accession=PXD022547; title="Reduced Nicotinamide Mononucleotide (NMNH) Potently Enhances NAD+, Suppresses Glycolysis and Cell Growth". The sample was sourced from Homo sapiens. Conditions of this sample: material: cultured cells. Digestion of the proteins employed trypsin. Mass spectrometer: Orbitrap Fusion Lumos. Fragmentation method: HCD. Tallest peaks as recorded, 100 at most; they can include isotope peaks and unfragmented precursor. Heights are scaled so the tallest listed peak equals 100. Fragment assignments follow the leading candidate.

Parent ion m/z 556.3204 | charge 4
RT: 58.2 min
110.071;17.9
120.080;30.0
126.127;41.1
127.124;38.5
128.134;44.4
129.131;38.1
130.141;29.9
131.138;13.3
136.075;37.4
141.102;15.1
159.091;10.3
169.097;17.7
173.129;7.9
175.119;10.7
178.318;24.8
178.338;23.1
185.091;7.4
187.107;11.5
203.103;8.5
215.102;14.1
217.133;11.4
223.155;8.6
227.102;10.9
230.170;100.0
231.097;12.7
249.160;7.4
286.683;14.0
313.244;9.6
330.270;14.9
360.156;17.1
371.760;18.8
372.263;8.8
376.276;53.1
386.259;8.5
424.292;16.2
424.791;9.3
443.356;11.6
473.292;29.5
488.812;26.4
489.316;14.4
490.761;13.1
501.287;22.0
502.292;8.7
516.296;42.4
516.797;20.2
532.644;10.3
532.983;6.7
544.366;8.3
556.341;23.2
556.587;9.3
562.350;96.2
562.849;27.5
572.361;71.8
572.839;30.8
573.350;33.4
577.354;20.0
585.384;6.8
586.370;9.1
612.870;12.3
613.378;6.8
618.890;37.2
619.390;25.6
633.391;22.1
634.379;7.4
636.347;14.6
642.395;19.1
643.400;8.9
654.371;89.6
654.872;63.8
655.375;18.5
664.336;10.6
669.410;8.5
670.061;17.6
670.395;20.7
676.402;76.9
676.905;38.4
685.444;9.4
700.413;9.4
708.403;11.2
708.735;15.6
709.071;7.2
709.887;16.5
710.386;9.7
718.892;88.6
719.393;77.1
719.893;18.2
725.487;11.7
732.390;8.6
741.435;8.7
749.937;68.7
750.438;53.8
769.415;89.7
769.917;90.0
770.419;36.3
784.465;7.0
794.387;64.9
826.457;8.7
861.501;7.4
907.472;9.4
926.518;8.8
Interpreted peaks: 376.276: y1; 371.760: y4 2+; 516.296: y6 2+; 572.839: y7 2+; 654.371: y8 2+; 718.892: y9 2+; 769.415: y10 2+; 670.061: y12 3+; 708.403: y13 3+; 215.102: b2; 572.361: b3; 286.683: b3 2+; 685.444: b4; 725.487: y4-NH3; 709.887: y9-H2O 2+; 187.107: a2; 544.366: a3; 136.075: immonium Y; 230.170: cleaved tag; 126.127: reporter ion; 127.124: reporter ion; 128.134: reporter ion; 129.131: reporter ion; 130.141: reporter ion; 131.138: reporter ion; 372.263: y4 2+ isotope; 516.797: y6 2+ isotope; 654.872: y8 2+ isotope; 655.375: y8 2+ 2nd isotope; 670.395: y12 3+ isotope; 708.735: y13 3+ isotope; 709.071: y13 3+ 2nd isotope; 710.386: y9-H2O 2+ isotope; 719.393: y9 2+ isotope; 719.893: y9 2+ 2nd isotope; 769.917: y10 2+ isotope; 770.419: y10 2+ 2nd isotope
Possible identities:
  VDK[TMT6plex]ITEYLC[Carbamidomethyl]EPLRK[TMT6plex]: 0.99
Chemical formula: C94[13C]8H170N22[15N]2O28S
Monoisotopic mass: 2221.2546 Da
Explained intensity: 52%
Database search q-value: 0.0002
Observed mass: 2221.252 Da
Residues the ladder does not order: C9-E10, P11-R13